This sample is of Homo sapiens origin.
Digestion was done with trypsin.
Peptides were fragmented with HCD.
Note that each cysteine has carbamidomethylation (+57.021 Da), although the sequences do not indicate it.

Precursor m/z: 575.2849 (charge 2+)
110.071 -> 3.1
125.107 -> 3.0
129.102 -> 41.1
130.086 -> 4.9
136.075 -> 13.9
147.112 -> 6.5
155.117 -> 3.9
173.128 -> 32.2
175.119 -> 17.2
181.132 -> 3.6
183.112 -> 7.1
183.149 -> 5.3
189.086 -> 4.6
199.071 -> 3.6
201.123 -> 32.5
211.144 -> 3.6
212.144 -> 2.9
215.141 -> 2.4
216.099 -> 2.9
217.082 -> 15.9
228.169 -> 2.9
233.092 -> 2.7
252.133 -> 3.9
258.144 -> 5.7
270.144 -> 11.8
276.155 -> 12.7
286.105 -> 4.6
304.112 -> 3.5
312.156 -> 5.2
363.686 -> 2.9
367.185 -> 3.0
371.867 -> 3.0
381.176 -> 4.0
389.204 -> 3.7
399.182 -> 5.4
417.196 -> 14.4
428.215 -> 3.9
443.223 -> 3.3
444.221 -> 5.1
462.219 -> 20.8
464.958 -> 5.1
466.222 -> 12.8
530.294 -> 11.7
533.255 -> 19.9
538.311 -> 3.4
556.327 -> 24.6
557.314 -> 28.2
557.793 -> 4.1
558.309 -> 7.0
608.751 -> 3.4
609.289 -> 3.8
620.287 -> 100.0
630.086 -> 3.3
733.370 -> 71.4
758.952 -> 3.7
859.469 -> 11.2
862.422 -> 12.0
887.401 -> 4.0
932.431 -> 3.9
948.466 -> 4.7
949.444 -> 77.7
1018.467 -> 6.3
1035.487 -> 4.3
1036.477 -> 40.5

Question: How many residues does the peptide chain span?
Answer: 11 residues in total.

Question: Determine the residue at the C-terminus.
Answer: That is lysine (K).

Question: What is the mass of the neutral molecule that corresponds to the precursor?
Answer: Computed: 1148.555 Da. Method: (m/z − 1.00728) × 2.

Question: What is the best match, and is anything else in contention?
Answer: LSSQ[Deamidated]ISAGEEK
Conf.: 99%

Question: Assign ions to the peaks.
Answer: [(129.102, "y1-H2O"), (130.086, "y1-NH3"), (147.112, "y1"), (173.128, "a2"), (183.112, "b2-H2O"), (189.086, "int SQ[Deamidated]-CO"), (199.071, "int SQ[Deamidated]-H2O"), (201.123, "b2"), (216.099, "int SAG"), (217.082, "int SQ[Deamidated]"), (258.144, "y2-H2O"), (270.144, "b3-H2O"), (276.155, "y2"), (286.105, "int SSQ[Deamidated]-H2O"), (304.112, "int SSQ[Deamidated]"), (367.185, "y7^2+"), (389.204, "a4"), (399.182, "b4-H2O"), (417.196, "b4"), (462.219, "y4"), (466.222, "y9-H2O^2+"), (533.255, "y5"), (620.287, "y6"), (733.370, "y7"), (949.444, "y9"), (1018.467, "y10-H2O"), (1036.477, "y10")]